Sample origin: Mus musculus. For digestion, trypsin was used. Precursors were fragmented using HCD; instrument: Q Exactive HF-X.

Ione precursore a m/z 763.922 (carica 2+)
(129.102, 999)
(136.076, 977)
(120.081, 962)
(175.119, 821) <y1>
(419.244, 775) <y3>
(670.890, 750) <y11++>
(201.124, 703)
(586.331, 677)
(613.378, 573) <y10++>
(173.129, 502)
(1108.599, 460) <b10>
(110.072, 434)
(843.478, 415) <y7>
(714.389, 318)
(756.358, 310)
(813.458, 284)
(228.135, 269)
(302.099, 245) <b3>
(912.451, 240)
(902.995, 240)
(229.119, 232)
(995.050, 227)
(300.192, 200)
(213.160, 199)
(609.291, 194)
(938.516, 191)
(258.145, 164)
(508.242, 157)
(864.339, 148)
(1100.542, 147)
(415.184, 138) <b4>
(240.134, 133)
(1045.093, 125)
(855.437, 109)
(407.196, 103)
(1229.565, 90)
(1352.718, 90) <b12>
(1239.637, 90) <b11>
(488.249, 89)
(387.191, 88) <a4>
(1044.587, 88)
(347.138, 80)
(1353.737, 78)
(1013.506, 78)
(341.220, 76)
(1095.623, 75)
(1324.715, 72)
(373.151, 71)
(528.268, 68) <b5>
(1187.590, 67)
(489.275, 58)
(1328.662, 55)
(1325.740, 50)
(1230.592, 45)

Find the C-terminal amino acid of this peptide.
Arginine, written R.

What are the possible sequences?
ADDLLRPVLDMLR
Posterior probability: 99%
Alternatives: none
Probable second peptide in the scan: WGEAGAEYVVESTGVFTTMEK, 3+, precursor 764.35. Ions: 373.151 b3, 407.196 y3, 508.242 y4, 609.291 y5, 756.358 y6, 912.451 y8, 1013.506 y9